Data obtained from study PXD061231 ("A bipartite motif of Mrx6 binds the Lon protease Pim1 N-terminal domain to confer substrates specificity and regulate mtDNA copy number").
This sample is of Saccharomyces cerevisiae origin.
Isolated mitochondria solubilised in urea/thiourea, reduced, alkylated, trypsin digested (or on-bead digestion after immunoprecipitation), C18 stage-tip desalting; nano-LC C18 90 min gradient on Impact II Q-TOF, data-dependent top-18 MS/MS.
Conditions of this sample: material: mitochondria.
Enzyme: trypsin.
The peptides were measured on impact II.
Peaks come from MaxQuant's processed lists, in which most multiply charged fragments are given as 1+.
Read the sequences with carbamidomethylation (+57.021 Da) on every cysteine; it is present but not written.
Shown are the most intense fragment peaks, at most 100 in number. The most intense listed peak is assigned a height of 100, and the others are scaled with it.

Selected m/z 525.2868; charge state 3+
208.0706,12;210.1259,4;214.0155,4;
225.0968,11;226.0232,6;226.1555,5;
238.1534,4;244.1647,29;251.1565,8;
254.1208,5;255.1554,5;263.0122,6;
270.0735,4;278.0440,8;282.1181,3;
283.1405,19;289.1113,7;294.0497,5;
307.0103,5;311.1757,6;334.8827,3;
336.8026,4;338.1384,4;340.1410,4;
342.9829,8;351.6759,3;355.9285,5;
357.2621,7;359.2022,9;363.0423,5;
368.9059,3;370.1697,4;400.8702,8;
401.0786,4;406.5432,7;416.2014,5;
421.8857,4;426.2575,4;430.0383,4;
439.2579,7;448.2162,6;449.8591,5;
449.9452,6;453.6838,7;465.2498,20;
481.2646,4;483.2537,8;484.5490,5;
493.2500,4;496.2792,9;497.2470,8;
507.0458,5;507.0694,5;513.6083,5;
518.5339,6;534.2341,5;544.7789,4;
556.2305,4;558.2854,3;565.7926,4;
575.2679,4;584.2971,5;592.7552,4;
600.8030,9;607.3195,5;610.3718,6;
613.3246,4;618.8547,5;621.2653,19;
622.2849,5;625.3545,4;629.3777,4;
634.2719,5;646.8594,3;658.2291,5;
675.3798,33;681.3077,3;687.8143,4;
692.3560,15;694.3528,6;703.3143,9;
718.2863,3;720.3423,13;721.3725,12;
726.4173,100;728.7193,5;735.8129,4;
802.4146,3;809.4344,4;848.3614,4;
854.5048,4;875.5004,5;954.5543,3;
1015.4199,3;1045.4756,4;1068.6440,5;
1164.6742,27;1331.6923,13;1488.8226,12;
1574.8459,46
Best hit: SHGGAPNVKPGQSLPK
Assignment confidence: firm, 99%
Lower-ranked matches: none close
Precursor error: +0.8 ppm; Source protein: C-1-tetrahydrofolate synthase, mitochondrial (MIS1, P09440); Residues: 747-762; Organism: Saccharomyces cerevisiae; Observed mass: 1572.839 Da; Order not shown by the fragments: S1-H2, G4-A5, P10-Q12, S13-L14, P15-K16
Fragment assignments:
| m/z | ion |
|---|---|
| 726.42 | y7 |
| 675.38 | y14++ |
| 244.16 | y2 |
| 1164.67 | y11 |
| 283.14 | internal APN |
| 621.27 | b7 |
| 720.34 | b8 |
| 225.10 | b2 |
| 703.31 | b8-NH3 |
| 600.80 | b13-NH3++ |
| 483.25 | internal PGQSL |
| 254.12 | b6++ |
| 416.20 | b9-NH3++ |
| 226.16 | y2-H2O |
| 493.25 | b11-NH3++ |
| 565.79 | b12++ |
| 370.17 | internal PGQS |
| 854.50 | y8 |
| 351.68 | b8-H2O++ |
| 646.86 | y13++ |
| 282.12 | b3 |